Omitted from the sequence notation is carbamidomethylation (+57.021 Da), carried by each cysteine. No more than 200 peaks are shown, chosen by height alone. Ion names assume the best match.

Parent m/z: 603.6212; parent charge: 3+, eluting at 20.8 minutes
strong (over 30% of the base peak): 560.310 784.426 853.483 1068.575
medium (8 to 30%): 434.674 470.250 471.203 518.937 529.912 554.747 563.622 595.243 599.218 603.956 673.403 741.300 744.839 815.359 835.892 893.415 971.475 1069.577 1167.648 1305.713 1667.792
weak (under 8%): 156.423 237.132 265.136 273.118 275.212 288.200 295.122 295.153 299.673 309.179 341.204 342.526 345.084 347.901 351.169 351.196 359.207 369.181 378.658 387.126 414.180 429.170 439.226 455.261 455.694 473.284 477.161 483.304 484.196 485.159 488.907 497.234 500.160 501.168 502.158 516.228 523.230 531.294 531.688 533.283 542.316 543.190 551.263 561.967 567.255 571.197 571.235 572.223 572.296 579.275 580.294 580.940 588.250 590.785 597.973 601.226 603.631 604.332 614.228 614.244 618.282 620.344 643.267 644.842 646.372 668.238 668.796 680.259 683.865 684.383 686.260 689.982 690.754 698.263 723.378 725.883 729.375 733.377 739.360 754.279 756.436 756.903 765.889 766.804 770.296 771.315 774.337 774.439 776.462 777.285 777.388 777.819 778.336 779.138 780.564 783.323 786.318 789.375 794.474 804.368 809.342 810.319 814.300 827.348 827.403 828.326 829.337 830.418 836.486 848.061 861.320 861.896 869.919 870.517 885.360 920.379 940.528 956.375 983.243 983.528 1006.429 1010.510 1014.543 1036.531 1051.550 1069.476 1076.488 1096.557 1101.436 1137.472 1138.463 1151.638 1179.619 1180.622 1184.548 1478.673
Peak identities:
- y2+, 288.20
- y4+, 473.28
- y5+, 560.31
- y6+, 673.40
- y7+, 756.44
- y8+, 853.48
- y10+, 1068.58
- y11+, 1167.65
- b7+, 741.30
- b8+, 828.33
- b9+, 956.38
- b13++, 668.80
- y10-NH3+, 1051.55
- b8-H2O+, 810.32
- parent+++, 603.63
- SGQ internal, 273.12
- SCHV internal, 484.20
- y10+ isotope, 1069.58
Best match: AADSCHVSQPT(-18.01)LSGQIR
Confidence in the match: 85%
Other contenders: -
PTMs: dehydration on T11
Chemical formula: C74H121N25O26S
Theoretical neutral mass: 1807.8635 Da
Backbone bonds with an ion: 9 of 16
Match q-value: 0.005
Taxon: Escherichia coli
Order not shown by the fragments: A1-H6, G14-Q15, I16-R17

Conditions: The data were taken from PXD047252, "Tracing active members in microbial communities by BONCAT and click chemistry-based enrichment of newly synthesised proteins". The study covers Saccharomyces cerevisiae and Escherichia coli str. K-12 substr. W3110. Experimental condition: extract: newly synthesised protein eluate (amino acid-blocked streptavidin beads). Digestion was done with trypsin. Instrument = Bruker Daltonics timsTOF series.